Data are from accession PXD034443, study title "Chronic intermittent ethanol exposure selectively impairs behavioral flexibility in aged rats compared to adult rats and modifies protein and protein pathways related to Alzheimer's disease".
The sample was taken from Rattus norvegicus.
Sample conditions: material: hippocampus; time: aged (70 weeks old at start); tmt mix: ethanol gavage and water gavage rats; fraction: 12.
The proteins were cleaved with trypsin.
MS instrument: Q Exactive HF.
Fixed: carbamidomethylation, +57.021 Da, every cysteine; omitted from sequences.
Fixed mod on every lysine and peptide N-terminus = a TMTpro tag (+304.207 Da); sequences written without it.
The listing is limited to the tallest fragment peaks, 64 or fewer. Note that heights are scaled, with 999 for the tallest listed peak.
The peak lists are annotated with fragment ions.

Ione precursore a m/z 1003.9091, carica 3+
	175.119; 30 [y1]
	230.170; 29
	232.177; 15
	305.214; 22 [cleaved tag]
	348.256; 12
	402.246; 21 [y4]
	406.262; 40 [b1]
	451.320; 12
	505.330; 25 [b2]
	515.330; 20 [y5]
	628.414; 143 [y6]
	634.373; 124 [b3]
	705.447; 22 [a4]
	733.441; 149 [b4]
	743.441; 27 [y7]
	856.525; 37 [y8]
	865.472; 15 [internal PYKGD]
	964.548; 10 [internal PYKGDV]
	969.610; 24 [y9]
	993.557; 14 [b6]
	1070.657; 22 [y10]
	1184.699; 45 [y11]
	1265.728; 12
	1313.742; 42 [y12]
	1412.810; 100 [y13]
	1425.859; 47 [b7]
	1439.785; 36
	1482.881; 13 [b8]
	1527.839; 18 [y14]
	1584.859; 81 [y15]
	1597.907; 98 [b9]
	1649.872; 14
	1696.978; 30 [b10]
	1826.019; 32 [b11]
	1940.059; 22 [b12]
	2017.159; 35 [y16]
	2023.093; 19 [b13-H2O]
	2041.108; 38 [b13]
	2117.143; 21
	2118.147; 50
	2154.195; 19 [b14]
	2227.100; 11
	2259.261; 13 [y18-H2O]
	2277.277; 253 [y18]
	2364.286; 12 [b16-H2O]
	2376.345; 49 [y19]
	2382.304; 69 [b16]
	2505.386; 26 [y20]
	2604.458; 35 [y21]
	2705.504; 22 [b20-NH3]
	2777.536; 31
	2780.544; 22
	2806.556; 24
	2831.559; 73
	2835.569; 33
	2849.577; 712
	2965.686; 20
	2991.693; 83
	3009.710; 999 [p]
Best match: TVEVPYKGDVENTILDILGGLR - 0.99
PTMs: only the fixed ones; Elemental formula: C123[13C]14H227N29[15N]4O41; Theoretical neutral mass: 3008.7043 Da; Precursor mass error: +0.4 ppm; Backbone bonds with an ion: 18 of 21; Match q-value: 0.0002; Protein match: GMP reductase 1 (Gmpr, Q9Z244); Location: 292-313; Precursor neutral mass: 3008.705 Da; Order not fixed by the main ion series: P5-Y6, G19-L21